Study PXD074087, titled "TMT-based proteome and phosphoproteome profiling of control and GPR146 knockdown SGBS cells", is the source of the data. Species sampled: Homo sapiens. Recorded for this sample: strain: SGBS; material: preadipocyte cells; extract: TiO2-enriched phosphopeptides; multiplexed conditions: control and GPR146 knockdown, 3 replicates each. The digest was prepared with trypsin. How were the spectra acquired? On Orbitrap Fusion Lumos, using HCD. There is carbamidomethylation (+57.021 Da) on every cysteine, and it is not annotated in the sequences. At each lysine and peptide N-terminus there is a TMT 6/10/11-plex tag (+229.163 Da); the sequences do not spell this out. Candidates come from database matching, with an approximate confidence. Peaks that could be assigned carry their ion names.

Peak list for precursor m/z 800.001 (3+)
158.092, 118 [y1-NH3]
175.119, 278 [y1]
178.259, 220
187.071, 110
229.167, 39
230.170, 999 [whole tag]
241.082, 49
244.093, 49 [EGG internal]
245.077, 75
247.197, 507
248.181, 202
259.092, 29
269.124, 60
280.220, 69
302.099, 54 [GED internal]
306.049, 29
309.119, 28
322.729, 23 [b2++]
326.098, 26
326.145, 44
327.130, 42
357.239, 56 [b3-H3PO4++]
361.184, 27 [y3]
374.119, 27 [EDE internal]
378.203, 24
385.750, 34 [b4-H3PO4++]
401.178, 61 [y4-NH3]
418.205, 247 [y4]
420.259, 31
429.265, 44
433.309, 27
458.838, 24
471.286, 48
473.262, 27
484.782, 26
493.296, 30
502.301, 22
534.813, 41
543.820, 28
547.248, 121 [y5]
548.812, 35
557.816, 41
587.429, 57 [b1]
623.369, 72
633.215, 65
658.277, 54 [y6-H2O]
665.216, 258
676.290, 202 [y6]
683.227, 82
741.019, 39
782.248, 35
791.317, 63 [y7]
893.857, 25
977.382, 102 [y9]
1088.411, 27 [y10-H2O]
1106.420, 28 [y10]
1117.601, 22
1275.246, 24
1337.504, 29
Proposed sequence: KGS[Phospho]GS[Phospho]EQEGEDEEGGER (firm)
Formula: C83[13C]8H148N24[15N]2O45P2; Bonds covered: 10 of 16; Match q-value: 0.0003; Protein: RNA polymerase-associated protein CTR9 homolog (CTR9, Q6PD62); Protein positions: 939-955